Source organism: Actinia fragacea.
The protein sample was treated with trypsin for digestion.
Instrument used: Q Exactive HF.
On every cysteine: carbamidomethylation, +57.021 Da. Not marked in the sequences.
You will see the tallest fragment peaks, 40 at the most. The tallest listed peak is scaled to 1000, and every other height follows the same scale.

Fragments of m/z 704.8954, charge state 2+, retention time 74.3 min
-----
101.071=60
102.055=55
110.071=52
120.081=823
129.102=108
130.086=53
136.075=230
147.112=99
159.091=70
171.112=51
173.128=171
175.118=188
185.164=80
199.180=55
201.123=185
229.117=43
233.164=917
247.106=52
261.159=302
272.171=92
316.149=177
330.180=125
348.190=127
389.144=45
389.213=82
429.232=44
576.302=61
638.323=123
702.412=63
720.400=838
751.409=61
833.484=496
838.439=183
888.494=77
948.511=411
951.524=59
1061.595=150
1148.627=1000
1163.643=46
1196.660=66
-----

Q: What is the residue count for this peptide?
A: Residues: 12.

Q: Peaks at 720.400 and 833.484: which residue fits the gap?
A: The residue matching the gap of 113.084 is leucine or isoleucine (L/I), residue mass 113.084.

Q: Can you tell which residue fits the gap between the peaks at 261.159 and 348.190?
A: Taking the difference yields 87.031, in agreement with serine (S), residue mass 87.032.

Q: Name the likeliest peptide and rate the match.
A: FISLDLPYSVVR
Est. probability: 99%

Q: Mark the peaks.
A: 1148.63 [y10], 233.16 [a2], 720.40 [y6], 120.08 [immonium F], 833.48 [y7], 948.51 [y8], 261.16 [b2], 136.08 [immonium Y], 175.12 [y1], 201.12 [int IS], 316.15 [int SLD], 173.13 [int IS-28], 1061.60 [y9], 348.19 [b3], 330.18 [b3-18], 576.30 [b5], 429.23 [int ISLD], 229.12 [int LD]

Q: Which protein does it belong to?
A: CD109 antigen (LOC116299474, A0A6P8I7L3, Actinia tenebrosa), residues 771 to 782.

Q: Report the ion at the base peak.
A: m/z 1148.627 is labelled y10, which refers to the last 10 residues (SLDLPYSVVR), charge 1+.